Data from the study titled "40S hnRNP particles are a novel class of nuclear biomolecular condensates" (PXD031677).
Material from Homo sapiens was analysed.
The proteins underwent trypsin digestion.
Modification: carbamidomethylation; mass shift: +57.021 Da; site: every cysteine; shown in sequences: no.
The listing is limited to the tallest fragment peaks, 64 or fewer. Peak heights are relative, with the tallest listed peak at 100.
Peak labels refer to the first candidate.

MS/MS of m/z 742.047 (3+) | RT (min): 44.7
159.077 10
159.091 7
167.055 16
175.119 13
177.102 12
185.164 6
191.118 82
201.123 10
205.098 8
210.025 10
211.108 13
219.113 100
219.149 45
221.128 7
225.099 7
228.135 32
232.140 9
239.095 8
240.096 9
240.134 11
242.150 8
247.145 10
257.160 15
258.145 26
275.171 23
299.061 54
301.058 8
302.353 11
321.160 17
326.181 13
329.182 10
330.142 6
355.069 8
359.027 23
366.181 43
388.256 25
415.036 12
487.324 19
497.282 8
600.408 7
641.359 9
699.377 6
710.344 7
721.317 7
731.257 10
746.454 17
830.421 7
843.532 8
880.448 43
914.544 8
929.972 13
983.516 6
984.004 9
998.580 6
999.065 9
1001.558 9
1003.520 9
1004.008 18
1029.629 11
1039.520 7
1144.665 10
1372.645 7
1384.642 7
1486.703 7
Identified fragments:
  275.171 y2 +QK
  388.256 y3 +I
  487.324 y4 +V
  600.408 y5 +I
  843.532 y7 +DK
  1029.629 y9 +SV
  1144.665 y10 +D
  641.359 y11++ +H
  880.448 y15++
  1003.520 y17++ +FV
  219.113 b2 +FA
  366.181 b3 +F
  1039.520 b18++
  257.160 y2-H2O
  258.145 y2-NH3
  191.118 a2
  201.123 internal-VT
  219.149 internal-FV-CO
  242.150 internal-IQ
  247.145 internal-FV
Peptide call: FAFVTFDDHDSVDKIVIQK (confidence 0.99)
Molecular formula: C103H154N24O31
Monoisotopic mass: 2223.1212 Da
Bond coverage: 12 of 18
Measured neutral mass: 2223.119 Da
Peptide ends: one end was not made by the enzyme